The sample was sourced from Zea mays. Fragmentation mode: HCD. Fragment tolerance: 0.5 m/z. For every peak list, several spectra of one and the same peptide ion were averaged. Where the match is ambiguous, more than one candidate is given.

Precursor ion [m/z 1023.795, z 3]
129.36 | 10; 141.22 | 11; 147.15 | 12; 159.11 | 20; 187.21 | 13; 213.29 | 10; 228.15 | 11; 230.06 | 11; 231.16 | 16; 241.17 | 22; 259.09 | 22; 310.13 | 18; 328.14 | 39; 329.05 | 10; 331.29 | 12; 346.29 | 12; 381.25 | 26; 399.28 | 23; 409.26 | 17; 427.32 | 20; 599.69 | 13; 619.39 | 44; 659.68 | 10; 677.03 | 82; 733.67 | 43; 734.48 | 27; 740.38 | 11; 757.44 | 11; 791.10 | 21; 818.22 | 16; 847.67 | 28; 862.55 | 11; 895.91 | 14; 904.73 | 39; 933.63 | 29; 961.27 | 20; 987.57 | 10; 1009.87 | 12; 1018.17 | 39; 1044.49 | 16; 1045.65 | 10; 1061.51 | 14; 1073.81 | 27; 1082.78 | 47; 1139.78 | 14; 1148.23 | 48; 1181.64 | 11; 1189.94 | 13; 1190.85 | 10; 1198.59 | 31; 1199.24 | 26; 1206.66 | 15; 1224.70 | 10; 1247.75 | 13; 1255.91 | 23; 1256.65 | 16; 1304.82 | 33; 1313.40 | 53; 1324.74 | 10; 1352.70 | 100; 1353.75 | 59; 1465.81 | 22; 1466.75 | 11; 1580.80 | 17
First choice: EESVNDTMENLNLDLPGHQAQDGNTAEK, 0.99
Fragment assignments: 1352.70: y13; 677.03: y13²⁺; 1353.75: y13 isotope; 1313.40: y24²⁺; 1148.23: y21²⁺; 1082.78: y20²⁺; 619.39: y6; 733.67: y14²⁺; 328.14: b3-H2O; 904.73: y17²⁺; 1198.59: y11; 933.63: y9; 847.67: y16²⁺; 1073.81: y20-H2O²⁺; 259.09: b2; 1465.81: y14; 241.17: b2-H2O; 791.10: y15²⁺; 427.32: b4-H2O; 961.27: y18²⁺; 1580.80: y15; 231.16: a2; 1044.49: y10-NH3; 1061.51: y10; 147.15: y1; 346.29: b3; 1181.64: y11-NH3; 1466.75: y14 isotope; 757.44: b7-H2O; 862.55: y8; 1045.65: y10-NH3 isotope